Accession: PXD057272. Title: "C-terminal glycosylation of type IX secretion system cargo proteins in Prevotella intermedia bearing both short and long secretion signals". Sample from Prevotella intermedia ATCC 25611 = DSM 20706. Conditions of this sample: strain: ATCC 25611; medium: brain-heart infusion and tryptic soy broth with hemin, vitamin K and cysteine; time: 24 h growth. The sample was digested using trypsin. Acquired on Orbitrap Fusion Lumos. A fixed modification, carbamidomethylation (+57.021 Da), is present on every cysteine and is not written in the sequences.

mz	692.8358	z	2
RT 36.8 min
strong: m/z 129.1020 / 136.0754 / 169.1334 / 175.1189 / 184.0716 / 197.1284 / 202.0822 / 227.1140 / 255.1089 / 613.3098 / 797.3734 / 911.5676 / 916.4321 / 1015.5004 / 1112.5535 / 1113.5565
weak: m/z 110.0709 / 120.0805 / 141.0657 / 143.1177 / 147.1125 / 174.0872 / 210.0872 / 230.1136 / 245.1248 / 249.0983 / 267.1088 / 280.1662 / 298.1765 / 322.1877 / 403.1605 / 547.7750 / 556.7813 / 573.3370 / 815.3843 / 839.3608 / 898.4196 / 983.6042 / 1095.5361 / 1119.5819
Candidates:
1. GGSAPVTW[+15.9949]YQFR (prob. 90%)
Theoretical neutral mass: 1383.6571 Da; Matched intensity: 69%; Bonds covered: 8 of 11; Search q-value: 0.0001; Neutral mass: 1383.657 Da
Explained peaks: imm(F) 120.0805, imm(Y) 136.0754, int(PV-CO) 169.1334, a(3)+ 174.0872, y(1)+ 175.1189, b(3)-H2O+ 184.0716, int(PV) 197.1284, b(3)+ 202.0822, b(4)-H2O+ 255.1089, int(PVT-H2O) 280.1662, int(PVT) 298.1765, y(2)+ 322.1877, y(8)-H2O++ 547.7750, y(8)++ 556.7813, y(4)+ 613.3098, y(5)+ 815.3843, y(6)-H2O+ 898.4196, y(6)+ 916.4321, y(7)+ 1015.5004, y(8)-NH3+ 1095.5361, y(8)+ 1112.5535, y(8)+ iso1 1113.5565